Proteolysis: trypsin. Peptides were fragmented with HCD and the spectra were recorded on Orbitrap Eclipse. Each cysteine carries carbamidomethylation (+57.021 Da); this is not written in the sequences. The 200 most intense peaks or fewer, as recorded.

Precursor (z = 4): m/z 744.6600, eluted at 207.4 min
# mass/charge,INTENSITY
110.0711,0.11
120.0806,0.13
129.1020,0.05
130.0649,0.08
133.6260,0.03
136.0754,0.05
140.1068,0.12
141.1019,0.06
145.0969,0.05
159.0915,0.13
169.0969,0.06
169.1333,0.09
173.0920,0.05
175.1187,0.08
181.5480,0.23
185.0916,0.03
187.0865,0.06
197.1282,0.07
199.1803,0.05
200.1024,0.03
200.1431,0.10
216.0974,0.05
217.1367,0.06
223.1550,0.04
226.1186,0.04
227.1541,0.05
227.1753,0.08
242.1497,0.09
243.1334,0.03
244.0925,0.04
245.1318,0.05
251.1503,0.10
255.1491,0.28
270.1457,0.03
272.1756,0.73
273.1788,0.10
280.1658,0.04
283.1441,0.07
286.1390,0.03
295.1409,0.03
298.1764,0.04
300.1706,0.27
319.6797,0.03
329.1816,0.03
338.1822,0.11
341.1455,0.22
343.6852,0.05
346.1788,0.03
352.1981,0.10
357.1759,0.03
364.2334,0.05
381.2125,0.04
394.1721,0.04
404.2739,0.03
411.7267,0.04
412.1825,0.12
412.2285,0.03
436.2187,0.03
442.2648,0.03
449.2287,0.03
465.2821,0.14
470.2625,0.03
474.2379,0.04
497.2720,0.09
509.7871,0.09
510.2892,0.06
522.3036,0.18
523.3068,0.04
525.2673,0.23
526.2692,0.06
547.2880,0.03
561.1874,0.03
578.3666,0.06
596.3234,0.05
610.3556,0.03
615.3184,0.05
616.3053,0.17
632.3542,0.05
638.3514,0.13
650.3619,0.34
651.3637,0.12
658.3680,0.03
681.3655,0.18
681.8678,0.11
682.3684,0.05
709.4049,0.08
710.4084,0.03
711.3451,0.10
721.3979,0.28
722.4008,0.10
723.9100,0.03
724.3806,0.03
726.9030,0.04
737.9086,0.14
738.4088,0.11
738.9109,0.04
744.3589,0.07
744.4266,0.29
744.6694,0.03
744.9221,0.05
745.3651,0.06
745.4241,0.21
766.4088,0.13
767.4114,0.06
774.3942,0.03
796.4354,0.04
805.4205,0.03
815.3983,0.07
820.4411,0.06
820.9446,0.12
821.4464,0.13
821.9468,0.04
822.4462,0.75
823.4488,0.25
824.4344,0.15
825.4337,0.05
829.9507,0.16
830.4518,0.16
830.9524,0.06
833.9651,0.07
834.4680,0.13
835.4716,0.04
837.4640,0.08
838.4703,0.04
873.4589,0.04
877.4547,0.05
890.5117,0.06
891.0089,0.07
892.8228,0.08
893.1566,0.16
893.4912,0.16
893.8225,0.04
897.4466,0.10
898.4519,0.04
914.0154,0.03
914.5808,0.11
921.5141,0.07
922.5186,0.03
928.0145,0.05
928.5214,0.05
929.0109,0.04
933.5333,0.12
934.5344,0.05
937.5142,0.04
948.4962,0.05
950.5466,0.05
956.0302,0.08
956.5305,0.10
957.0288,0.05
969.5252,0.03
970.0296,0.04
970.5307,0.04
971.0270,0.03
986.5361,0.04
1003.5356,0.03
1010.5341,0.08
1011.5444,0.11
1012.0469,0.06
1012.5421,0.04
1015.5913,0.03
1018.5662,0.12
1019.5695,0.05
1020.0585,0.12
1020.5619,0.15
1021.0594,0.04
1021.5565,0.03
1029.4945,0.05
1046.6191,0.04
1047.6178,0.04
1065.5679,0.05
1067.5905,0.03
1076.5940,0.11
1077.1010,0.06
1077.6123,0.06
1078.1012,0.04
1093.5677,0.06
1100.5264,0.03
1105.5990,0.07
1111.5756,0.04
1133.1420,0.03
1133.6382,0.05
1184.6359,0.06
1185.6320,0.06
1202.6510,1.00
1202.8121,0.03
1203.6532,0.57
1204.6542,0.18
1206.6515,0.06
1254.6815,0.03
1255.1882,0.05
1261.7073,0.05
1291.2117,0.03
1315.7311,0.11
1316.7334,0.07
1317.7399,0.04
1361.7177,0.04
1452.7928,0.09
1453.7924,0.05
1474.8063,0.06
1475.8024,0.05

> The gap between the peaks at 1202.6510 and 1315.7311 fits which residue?
The gap amounts to 113.0801; the matching residue is leucine or isoleucine (L/I) at residue mass 113.0841.

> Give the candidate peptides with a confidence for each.
#1 WLPAGDALLQMITIHLPSPVTAQK[+56.0262]YR 0.90

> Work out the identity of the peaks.
  110.0711 imm(H)
  136.0754 imm(Y)
  141.1019 internal-PA-CO
  145.0969 internal-TA-CO
  159.0915 imm(W)
  169.0969 internal-PA
  169.1333 internal-PV-CO
  173.0920 internal-TA
  175.1187 y1+
  185.0916 internal-PS
  197.1282 internal-PV
  199.1803 internal-LL-CO
  200.1024 internal-AQ
  217.1367 internal-MI-CO
  223.1550 internal-IH-CO
  226.1186 internal-PAG
  227.1753 internal-LL
  242.1497 internal-LQ
  244.0925 internal-AGD
  245.1318 internal-MI
  251.1503 internal-IH
  272.1756 a2+
  273.1788 a2+ M+1
  280.1658 internal-LPS-H2O
  298.1764 internal-LPS
  300.1706 b2+
  338.1822 y2+
  341.1455 internal-PAGD
  346.1788 internal-MIT
  352.1981 internal-TIH
  357.1759 internal-GDAL
  364.2334 internal-IHL
  381.2125 internal-PSPV
  411.7267 y6++
  412.1825 internal-PAGDA
  412.2285 y6++ M+1
  465.2821 internal-ITIH
  474.2379 internal-QMIT
  497.2720 internal-PVTAQ
  509.7871 y8++
  510.2892 y8++ M+1
  522.3036 y3+
  523.3068 y3+ M+1
  525.2673 internal-PAGDAL
  526.2692 internal-PAGDAL M+1
  547.2880 internal-AQK[+56.0262]Y
  632.3542 y4-H2O+
  650.3619 y4+
  651.3637 y4+ M+1
  658.3680 y11++
  711.3451 b7+
  721.3979 y5+
  722.4008 y5+ M+1
  726.9030 y12++
  796.4354 a8+
  805.4205 y6-NH3+
  822.4462 y6+
  823.4488 y6+ M+1
  824.4344 b8+
  825.4337 b8+ M+1
  833.9651 y14++
  834.4680 y14++ M+1
  890.5117 y15++
  891.0089 y15++ M+1
  892.8228 y24+++
  893.1566 y24+++ M+1
  893.4912 y24+++ M+2
  893.8225 y24+++ M+3
  921.5141 y7+
  922.5186 y7+ M+1
  937.5142 b9+
  956.0302 y16++
  956.5305 y16++ M+1
  957.0288 y16++ M+2
  1011.5444 y17-NH3++
  1012.0469 y17-NH3++ M+1
  1012.5421 y17-NH3++ M+2
  1018.5662 y8+
  1019.5695 y8+ M+1
  1020.0585 y17++
  1020.5619 y17++ M+1
  1021.0594 y17++ M+2
  1021.5565 y17++ M+3
  1065.5679 b10+
  1067.5905 y18-H2O++
  1076.5940 y18++
  1077.1010 y18++ M+1
  1105.5990 y9+
  1133.1420 y19++
  1133.6382 y19++ M+1
  1184.6359 y10-H2O+
  1185.6320 y10-NH3+
  1202.6510 y10+
  1203.6532 y10+ M+1
  1204.6542 y10+ M+2
  1254.6815 y22++
  1255.1882 y22++ M+1
  1315.7311 y11+
  1316.7334 y11+ M+1
  1317.7399 y11+ M+2
  1452.7928 y12+
  1453.7924 y12+ M+1

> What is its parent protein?
Elongation factor 2 (EEF2, P13639, Homo sapiens), residues 343 to 368.

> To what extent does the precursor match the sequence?
Against the calculated m/z of 744.6598, the error is +0.2 ppm.

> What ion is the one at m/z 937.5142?
It is b9+ at m/z 937.5142: the first 9 residues (WLPAGDALL), charge 1+.

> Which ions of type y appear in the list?
y1, y2, y3, y4, y5, y6, y7, y8, y9, y10, y11, y12, y14, y15, y16, y17, y18, y19, y22 and y24.